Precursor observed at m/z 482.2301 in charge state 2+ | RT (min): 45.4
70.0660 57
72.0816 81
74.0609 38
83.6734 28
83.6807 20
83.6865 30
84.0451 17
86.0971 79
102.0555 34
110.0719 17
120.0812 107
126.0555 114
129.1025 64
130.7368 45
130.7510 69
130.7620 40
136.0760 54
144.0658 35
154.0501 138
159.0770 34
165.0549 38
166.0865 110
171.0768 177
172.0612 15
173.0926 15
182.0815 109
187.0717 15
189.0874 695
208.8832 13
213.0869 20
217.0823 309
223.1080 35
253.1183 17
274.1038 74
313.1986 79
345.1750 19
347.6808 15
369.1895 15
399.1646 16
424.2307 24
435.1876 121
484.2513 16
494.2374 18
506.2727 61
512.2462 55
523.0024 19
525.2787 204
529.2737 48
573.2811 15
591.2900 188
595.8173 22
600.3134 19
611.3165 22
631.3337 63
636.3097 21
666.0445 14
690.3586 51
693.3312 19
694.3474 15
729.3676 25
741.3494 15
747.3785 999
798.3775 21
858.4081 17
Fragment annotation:
mz,ion
166.0865,y1 +F
223.1080,y2 +G
435.1876,y4 +PD
591.2900,y5 +R
690.3586,y6 +V
747.3785,y7 +G
217.0823,b2 +SE
274.1038,b3 +G
529.2737,b5 +VR
741.3494,b7 +PD
798.3775,b8 +G
573.2811,y5-H2O
729.3676,y7-H2O
858.4081,y8-H2O
512.2462,b5-NH3
189.0874,a2
159.0770,internal-EG-CO
187.0717,internal-EG
213.0869,internal-PD
313.1986,internal-GVR
369.1895,internal-RPD
70.0660,immonium P
72.0816,immonium V
84.0451,immonium E-H2O
102.0555,immonium E
120.0812,immonium F
Call: SEGVRPDGF (very high, 99%)
Modifications: none; Mass error: -0.1 ppm; Matched intensity: 65%; Backbone bonds with an ion: 6 of 8; Protein: Collagen alpha-3(VI) chain (COL6A3, P12111); Location: 1444-1452; Neutral mass: 962.446 Da

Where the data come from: The sample material stems from Homo sapiens. Sample conditions: material: lung tumor tissue; clinical group: non-small cell lung carcinoma; extract: MHC class I immunoprecipitation (W6/32), eluted peptides. Protease: none. Acquisition was done on orbitrap.